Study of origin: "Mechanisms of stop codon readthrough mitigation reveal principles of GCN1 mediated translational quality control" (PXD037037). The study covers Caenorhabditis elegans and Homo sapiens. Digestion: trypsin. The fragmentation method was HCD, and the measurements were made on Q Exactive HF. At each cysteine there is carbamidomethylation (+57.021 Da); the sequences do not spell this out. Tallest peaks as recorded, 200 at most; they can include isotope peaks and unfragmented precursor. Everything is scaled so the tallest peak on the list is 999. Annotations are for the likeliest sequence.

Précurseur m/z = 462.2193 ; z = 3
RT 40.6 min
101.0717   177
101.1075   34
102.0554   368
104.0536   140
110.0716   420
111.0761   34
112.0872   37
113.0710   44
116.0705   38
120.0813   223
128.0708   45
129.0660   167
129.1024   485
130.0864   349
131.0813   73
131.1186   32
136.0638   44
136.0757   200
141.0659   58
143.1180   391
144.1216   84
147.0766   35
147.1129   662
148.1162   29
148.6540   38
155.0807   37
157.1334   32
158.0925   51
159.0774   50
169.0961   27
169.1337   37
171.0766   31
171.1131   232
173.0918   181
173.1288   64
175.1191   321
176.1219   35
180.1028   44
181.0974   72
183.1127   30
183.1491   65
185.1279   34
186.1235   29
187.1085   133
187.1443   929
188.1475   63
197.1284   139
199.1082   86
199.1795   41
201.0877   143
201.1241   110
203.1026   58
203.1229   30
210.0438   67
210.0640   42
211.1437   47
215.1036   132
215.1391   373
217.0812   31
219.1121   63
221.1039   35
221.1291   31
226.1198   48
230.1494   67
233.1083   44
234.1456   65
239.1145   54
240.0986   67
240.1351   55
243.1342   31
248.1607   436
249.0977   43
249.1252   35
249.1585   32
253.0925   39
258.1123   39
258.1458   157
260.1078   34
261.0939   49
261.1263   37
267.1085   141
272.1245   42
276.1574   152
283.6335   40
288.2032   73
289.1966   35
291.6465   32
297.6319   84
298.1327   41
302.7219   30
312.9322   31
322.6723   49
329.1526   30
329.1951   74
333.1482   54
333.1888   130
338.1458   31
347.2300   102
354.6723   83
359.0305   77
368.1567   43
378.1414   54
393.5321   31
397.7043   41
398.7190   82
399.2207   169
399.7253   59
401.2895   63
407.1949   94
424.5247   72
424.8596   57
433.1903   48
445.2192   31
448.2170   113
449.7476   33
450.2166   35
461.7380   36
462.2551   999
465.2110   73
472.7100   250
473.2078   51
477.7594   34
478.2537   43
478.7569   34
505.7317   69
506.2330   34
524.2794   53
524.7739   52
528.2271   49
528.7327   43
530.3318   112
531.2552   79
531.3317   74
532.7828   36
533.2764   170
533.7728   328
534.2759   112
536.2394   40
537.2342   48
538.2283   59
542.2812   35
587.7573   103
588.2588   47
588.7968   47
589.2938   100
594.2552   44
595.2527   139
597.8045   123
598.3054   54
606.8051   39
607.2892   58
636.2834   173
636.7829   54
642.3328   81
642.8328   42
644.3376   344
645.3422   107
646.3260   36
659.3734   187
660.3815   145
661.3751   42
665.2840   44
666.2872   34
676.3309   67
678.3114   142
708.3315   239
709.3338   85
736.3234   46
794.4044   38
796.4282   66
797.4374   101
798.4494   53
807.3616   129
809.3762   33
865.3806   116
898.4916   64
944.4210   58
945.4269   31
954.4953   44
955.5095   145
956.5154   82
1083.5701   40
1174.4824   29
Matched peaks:
101.1075,K immonium
102.0554,E immonium
104.0536,M immonium
110.0716,H immonium
111.0761,H immonium M+1
129.1024,y1-H2O
130.0864,y1-NH3
147.1129,y1
148.1162,y1 M+1
183.1491,a2
211.1437,b2
258.1458,y2-H2O
260.1078,y4-NH3++
272.1245,internal-EAA
276.1574,y2
338.1458,internal-HEA
368.1567,internal-TEH
407.1949,y3
424.5247,y11+++
424.8596,y11+++ M+1
465.2110,internal-PTEH
472.7100,y8++
473.2078,y8++ M+1
528.2271,y9-H2O++
528.7327,y9-H2O++ M+1
536.2394,y4
537.2342,y9++
587.7573,y10++
588.2588,y10++ M+1
594.2552,internal-PTEHE
636.2834,y11++
636.7829,y11++ M+1
678.3114,y6
807.3616,y7
944.4210,y8
945.4269,y8 M+1
Leading candidate: LPTEHEAAEMEK (firm)
Modifications: none
Elemental formula: C58H93N15O22S
Intensity explained: 25%
Neutral mass: 1383.636 Da
Likely co-fragmented peptide: VAEQGTHEELLR, 3+, precursor 461.24. Ions: b2 171.1131, y1 175.1191, y2 288.2032, y3 401.2895, y4 530.3318, y5 659.3734, y6 796.4282, y8 954.4953